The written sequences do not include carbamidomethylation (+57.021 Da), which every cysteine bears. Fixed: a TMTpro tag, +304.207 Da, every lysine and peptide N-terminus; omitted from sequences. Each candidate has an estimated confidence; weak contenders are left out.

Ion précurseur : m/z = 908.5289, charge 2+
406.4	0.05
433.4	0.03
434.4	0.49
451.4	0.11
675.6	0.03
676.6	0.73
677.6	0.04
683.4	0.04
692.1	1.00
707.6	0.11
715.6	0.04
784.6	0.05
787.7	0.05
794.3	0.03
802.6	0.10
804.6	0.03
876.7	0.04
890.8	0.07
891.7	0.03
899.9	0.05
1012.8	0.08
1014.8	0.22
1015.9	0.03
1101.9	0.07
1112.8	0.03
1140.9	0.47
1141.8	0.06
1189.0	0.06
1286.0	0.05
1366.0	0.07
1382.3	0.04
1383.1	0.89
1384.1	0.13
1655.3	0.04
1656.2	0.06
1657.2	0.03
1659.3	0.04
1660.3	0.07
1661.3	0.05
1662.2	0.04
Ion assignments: 451.4 = y1, 676.6 = y3, 804.6 = y4, 1014.8 = y6, 1101.9 = y7, 1189.0 = y8, 1286.0 = y9, 1383.1 = y10, 692.1 = y10²⁺, 434.4 = b1, 715.6 = b4, 802.6 = b5, 1012.8 = b7, 1140.9 = b8, 433.4 = y1-H2O, 787.7 = y4-NH3, 784.6 = b5-H2O, 406.4 = a1, 1112.8 = a8, 677.6 = y3 13C, 1015.9 = y6 13C, 1141.8 = b8 13C, 1384.1 = y10 13C
Candidate: EPPSSPLQPQK
How sure: 99%
Chemical formula: C69[13C]14H136N16[15N]4O24 | Calculated monoisotopic mass: 1815.0387 Da | Intensity explained: 86% | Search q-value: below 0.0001 | Protein match: La-related protein 4B (LARP4B, Q92615) | Position in protein: 660-670

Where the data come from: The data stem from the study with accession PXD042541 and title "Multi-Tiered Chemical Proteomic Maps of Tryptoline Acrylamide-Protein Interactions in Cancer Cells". Taxonomy: Homo sapiens. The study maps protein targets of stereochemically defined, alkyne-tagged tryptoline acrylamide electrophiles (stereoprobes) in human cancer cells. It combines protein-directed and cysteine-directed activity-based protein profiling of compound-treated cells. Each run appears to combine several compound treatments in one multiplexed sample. Sample conditions: strain: Ramos; material: cells. Digested with trypsin. The technique used to fragment the peptides was CID. The fragment scans are low resolution (about ±0.5 m/z).